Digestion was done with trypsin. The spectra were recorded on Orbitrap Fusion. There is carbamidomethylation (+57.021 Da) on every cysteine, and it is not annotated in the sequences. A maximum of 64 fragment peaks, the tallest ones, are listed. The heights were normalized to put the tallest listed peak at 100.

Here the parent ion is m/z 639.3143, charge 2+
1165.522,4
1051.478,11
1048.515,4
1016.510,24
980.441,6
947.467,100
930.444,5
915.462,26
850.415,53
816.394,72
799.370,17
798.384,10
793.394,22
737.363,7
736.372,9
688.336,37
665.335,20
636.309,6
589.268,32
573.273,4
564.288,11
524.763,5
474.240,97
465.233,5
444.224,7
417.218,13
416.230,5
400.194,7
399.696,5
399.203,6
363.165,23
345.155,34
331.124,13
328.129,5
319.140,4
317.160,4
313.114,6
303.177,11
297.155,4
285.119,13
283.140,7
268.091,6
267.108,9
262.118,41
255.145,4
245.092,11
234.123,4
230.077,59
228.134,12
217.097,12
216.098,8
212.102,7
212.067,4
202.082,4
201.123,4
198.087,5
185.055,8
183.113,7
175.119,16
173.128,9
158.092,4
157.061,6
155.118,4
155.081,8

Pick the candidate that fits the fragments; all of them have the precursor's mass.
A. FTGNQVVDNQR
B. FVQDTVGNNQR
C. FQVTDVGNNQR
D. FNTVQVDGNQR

D, i.e. FNTVQVDGNQR. Series b and y, matched ions: 3 for A, 3 for B, 3 for C and 11 for D.

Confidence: 99%
Fragment matches:
y1-NH3 158.092
internal TV-CO 173.128
y1 175.119
internal TV-H2O 183.113
internal NT-H2O 198.087
internal TV 201.123
internal NT 216.098
internal VQ 228.134
a2 234.123
b2-NH3 245.092
b2 262.118
y2 303.177
b3-H2O 345.155
b3 363.165
y7-H2O(2+) 399.696
y3-NH3 400.194
y3 417.218
b4-H2O 444.224
y4 474.240
y5 589.268
y6 688.336
y7-H2O 798.384
y7-NH3 799.370
y7 816.394
y8 915.462
y9 1016.510
Likely also present: DNTPGGATFNGAR/2 at m/z 639.30, with b2 230.077, b3 331.124, y5 564.288, y6 665.335, y7 736.372, y8 793.394, y9 850.415, y10 947.467, y11 1048.515